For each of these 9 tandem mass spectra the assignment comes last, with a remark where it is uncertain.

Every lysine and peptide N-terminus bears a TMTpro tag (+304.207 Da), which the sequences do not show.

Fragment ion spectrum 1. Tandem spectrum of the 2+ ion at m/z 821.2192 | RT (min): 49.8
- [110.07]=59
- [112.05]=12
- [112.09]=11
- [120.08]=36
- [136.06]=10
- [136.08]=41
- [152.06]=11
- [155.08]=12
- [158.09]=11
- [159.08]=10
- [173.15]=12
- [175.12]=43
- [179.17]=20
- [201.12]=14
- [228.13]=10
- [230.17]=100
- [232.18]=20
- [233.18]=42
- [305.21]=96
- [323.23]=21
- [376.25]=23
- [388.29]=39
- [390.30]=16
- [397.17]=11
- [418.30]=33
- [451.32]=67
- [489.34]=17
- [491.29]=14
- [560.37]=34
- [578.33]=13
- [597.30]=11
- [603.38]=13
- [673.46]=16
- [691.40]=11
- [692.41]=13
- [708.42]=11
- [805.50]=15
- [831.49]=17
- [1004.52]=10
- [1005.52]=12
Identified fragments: no ion series assigned
Candidate: not identified

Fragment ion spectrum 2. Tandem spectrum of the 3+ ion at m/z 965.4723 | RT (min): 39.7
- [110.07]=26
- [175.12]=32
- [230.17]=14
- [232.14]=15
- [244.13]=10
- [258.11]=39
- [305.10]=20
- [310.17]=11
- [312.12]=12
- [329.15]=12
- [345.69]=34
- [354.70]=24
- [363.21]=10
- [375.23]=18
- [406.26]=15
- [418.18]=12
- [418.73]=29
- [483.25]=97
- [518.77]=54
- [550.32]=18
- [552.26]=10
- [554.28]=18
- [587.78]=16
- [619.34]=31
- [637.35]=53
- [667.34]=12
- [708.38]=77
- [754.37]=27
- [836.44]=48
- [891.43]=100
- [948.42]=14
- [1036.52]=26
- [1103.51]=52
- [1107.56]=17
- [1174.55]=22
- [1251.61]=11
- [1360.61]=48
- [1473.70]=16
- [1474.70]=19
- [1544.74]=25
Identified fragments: no ion series assigned
Candidate: none found

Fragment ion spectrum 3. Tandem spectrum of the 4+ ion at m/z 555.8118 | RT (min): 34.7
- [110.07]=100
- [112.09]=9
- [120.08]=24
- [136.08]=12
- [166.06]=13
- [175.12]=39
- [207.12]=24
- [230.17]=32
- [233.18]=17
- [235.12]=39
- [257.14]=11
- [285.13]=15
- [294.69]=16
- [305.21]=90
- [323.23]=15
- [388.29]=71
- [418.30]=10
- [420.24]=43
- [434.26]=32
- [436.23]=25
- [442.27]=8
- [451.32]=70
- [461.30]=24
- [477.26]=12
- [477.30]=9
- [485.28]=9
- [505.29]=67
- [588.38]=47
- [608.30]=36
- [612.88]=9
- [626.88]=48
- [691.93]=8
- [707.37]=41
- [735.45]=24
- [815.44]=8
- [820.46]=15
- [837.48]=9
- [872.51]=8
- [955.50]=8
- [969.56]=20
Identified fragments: no ion series assigned
Candidate: none found

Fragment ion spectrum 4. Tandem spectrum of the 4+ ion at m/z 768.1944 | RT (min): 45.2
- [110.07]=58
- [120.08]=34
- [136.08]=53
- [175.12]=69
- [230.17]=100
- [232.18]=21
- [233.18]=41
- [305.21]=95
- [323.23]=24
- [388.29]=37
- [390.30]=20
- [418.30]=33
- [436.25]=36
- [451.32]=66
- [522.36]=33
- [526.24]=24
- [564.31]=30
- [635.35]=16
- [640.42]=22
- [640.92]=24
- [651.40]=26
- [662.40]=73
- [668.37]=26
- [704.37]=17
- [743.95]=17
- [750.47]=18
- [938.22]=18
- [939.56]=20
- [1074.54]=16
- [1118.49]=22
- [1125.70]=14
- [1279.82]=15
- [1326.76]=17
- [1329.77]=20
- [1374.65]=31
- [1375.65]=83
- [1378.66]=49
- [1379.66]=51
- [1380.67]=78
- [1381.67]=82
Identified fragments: no ion series assigned
Candidate: no confident match

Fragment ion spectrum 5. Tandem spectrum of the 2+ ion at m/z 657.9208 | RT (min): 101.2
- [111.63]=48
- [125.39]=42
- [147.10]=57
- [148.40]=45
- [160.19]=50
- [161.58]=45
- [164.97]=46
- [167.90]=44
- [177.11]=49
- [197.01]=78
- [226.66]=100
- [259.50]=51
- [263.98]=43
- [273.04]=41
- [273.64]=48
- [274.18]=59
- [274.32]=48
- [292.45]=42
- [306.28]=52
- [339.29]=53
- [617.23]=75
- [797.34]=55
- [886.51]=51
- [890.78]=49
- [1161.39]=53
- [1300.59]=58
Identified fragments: no ion series assigned
Candidate: no peptide assigned

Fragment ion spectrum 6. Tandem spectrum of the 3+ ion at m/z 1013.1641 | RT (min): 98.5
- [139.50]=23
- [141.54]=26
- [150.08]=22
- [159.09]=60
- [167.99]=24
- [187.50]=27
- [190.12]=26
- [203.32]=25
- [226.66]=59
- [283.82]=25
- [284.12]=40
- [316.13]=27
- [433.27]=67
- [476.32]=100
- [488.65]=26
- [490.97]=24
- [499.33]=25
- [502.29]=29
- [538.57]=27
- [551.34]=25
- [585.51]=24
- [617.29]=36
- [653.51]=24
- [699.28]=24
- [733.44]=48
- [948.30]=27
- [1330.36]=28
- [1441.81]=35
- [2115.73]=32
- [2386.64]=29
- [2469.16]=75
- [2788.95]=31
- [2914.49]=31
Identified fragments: no ion series assigned
Candidate: no confident match

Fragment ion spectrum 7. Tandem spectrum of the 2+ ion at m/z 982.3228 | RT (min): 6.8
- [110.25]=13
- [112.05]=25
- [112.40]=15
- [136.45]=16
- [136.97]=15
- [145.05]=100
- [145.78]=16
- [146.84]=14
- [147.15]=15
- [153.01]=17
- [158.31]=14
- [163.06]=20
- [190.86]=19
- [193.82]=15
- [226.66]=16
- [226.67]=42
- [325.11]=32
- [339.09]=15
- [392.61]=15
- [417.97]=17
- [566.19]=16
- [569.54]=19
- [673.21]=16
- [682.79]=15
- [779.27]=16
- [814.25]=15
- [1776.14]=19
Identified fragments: no ion series assigned
Candidate: no confident match

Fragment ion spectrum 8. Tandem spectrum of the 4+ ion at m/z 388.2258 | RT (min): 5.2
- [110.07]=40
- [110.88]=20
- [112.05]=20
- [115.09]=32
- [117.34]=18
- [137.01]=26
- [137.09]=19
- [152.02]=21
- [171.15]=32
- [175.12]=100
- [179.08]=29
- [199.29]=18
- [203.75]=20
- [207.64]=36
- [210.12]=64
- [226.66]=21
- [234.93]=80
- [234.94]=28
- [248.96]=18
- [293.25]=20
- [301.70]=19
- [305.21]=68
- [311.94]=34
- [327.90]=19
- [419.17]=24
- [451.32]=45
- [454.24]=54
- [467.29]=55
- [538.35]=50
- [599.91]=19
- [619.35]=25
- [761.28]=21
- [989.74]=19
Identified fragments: no ion series assigned
Candidate: none found

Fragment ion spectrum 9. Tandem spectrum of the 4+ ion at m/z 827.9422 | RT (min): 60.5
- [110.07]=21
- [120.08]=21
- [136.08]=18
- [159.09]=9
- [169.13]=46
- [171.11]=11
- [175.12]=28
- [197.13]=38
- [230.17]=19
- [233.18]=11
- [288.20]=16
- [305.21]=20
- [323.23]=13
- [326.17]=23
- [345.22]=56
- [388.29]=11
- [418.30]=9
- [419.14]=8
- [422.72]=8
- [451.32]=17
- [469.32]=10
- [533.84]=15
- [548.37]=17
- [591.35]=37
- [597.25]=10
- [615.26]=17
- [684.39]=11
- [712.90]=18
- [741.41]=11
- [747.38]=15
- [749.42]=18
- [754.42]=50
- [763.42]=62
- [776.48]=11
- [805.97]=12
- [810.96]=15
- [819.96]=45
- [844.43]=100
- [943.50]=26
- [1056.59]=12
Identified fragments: no ion series assigned
Candidate: not identified

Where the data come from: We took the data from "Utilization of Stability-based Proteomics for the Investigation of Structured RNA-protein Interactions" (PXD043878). Sampled organism(s): Homo sapiens. Experimental condition: strain: LNCaP; material: nuclear lysate. The protease used was trypsin. Instrument: Orbitrap Exploris 480, HCD.